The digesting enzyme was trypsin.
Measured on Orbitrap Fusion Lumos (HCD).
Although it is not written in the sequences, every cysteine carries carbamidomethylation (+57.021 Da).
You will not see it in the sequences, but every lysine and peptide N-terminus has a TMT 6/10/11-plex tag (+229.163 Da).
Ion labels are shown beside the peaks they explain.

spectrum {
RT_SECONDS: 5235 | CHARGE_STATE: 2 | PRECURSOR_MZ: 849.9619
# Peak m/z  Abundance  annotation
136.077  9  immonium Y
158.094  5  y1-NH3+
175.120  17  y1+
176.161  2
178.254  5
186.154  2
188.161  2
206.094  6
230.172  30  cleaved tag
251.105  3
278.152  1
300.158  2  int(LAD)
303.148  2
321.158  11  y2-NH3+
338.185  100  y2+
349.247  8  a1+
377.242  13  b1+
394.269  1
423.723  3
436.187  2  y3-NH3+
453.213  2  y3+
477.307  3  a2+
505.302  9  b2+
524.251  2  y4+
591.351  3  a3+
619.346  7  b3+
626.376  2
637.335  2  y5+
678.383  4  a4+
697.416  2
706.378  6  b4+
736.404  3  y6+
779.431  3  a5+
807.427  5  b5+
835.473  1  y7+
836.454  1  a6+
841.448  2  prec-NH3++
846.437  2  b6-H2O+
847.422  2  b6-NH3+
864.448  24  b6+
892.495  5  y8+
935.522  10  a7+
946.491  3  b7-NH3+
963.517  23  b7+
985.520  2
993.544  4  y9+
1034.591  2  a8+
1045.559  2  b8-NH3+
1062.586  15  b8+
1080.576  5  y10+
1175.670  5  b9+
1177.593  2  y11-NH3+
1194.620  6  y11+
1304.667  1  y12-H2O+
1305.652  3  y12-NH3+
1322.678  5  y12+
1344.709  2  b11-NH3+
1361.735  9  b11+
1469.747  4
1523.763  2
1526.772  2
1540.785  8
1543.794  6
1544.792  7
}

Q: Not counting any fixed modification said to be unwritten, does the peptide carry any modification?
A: No, nothing to report.

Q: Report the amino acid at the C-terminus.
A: Arginine (R)

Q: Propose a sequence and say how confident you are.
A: FQNSTGVVLADYR, confident

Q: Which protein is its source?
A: Large ribosomal subunit protein uL10 (rplJ, B8G1V2), residues 18 to 30.

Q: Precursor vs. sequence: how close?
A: Calculation gives m/z 849.9543, hence an error of +9.0 ppm.

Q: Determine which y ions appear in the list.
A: y1, y2, y3, y4, y5, y6, y7, y8, y9, y10, y11 and y12.

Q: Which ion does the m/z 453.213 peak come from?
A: That's y3+ at m/z 453.213, in other words the last 3 residues (DYR), charge 1+.